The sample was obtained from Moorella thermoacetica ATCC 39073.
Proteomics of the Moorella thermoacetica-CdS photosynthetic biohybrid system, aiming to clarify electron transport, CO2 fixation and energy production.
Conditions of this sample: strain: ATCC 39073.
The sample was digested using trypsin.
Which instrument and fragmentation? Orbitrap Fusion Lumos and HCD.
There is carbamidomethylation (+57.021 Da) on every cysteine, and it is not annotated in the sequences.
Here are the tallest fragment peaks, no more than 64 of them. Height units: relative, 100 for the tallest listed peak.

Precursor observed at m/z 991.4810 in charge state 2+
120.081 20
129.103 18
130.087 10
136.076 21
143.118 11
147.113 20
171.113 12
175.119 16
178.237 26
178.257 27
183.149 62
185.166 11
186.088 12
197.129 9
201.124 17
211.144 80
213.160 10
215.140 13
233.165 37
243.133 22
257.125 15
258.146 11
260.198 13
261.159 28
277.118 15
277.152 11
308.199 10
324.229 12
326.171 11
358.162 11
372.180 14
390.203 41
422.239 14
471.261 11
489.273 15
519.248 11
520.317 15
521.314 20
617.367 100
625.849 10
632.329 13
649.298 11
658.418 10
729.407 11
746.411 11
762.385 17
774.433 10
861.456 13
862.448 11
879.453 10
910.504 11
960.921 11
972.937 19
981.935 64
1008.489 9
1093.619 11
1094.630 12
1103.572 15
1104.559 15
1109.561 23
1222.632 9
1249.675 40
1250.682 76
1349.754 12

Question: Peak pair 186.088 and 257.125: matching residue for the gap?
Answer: The gap amounts to 71.037; the matching residue is alanine (A) at residue mass 71.037.

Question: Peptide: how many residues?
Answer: Residues: 19.

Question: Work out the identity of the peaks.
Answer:
147.113 → y1 +K
422.239 → y3 +FQ
521.314 → y4 +V
879.453 → y8
1008.489 → y9 +E
1109.561 → y10 +T
1222.632 → y11 +I
186.088 → b2 +GQ
257.125 → b3 +A
129.103 → y1-H2O
130.087 → y1-NH3
258.146 → y2-NH3
632.329 → y5-H2O
861.456 → y8-H2O
862.448 → y8-NH3
120.081 → imm(F)

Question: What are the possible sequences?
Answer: GQAAGDLM(+15.99)ITESAAEVFQK
How sure: high
Close rivals: none

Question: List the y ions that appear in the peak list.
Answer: y1, y3, y4, y8, y9, y10 and y11.

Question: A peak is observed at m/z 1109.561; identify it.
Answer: m/z 1109.561 = y10; the last 10 residues (TESAAEVFQK), charge 1+.

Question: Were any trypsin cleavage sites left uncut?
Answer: There are none.